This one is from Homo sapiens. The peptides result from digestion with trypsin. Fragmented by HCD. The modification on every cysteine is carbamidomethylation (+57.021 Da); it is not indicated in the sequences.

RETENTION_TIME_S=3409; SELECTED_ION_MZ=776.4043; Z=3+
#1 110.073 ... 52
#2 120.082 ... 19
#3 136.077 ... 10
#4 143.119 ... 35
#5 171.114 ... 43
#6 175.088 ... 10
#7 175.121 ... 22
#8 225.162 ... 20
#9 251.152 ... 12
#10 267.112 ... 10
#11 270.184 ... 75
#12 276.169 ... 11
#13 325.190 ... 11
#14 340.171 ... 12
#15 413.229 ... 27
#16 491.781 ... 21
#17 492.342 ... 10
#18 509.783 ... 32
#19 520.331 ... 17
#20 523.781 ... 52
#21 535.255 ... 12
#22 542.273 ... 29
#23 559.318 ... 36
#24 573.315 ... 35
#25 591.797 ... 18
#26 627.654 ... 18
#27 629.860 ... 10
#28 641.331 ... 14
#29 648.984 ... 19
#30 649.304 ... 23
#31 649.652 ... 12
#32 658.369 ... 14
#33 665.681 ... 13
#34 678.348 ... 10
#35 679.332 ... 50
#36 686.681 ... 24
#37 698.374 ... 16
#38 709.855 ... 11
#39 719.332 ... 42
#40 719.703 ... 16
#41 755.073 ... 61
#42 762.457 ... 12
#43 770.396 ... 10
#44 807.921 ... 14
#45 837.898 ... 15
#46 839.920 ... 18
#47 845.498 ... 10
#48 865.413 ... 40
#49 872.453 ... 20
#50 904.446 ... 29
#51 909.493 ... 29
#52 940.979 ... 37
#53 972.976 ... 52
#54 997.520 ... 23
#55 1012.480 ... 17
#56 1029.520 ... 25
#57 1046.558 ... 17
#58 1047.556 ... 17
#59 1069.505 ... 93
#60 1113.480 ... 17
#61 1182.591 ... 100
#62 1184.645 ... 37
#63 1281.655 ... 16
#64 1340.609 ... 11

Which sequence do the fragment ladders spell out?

Neutral precursor mass: 2326.191 Da, from m/z 776.4043 at charge 3+.

Stepping through the y ions from the C-terminus, beginning from water plus a proton (19.018):
y1 175.121: +156.103 = R
y2 276.169: +101.048 = T
y3 413.229: +137.060 = H
y4 542.273: +129.044 = E
y5 679.332: +137.059 = H
y6 865.413: +186.081 = W
y7 1012.480: +147.067 = F
y8 1069.505: +57.025 = G
y9 1182.591: +113.086 = L/I
y10 1281.655: +99.064 = V
How far from the last y ion to MH+? 1045.54 = residues not identified by this step

Reading from the N-terminal end, the b series starts at a proton (1.007):
b2 171.114: +170.107 = a gap consistent with A + V, or G + L/I
b3 270.184: +99.070 = V
b5 520.331: +250.147 = a gap consistent with H + L/I
b7 762.457: +242.126 = a gap consistent with E + L/I, or K + N
b8 909.493: +147.036 = M(+15.99)
b9 1046.558: +137.065 = H

Together the steps give {170.107}V{250.147}{242.126}M[Oxidation]HVLGFWHEHTR, with each open stretch written as its mass. Each L may be isoleucine.

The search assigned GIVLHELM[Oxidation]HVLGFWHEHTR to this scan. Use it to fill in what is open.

GI weighs 170.106, for the gap of 170.107.
LH weighs 250.143, for the gap of 250.147.
EL weighs 242.127, for the gap of 242.126.
The whole peptide comes to 2326.179 Da, against 2326.191 measured.

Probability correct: 99%
Peaks accounted for:
  110.07 imm(H)
  120.08 imm(F)
  143.12 a2
  171.11 b2
  175.12 y1
  251.15 LH internal
  267.11 HE internal
  270.18 b3
  276.17 y2
  325.19 b6++
  340.17 y5++
  413.23 y3
  520.33 b5
  523.78 b9++
  535.26 y8++
  542.27 y4
  573.32 b10++
  591.80 y9++
  629.86 b11++
  641.33 y10++
  658.37 b12++
  679.33 y5
  686.68 y16+++
  719.70 y17+++
  755.07 prec-CH4SO+++
  762.46 b7
  770.40 prec-H2O+++
  807.92 y13-CH4SO++
  839.92 y13++
  845.50 b8-CH4SO
  865.41 y6
  872.45 y14-CH4SO++
  904.45 y14++
  909.49 b8
  940.98 y15-CH4SO++
  972.98 y15++
  997.52 y16-CH4SO++
  1012.48 y7
  1029.52 y16++
  1046.56 b9
  1047.56 b9 isotope
  1069.51 y8
  1182.59 y9
  1281.66 y10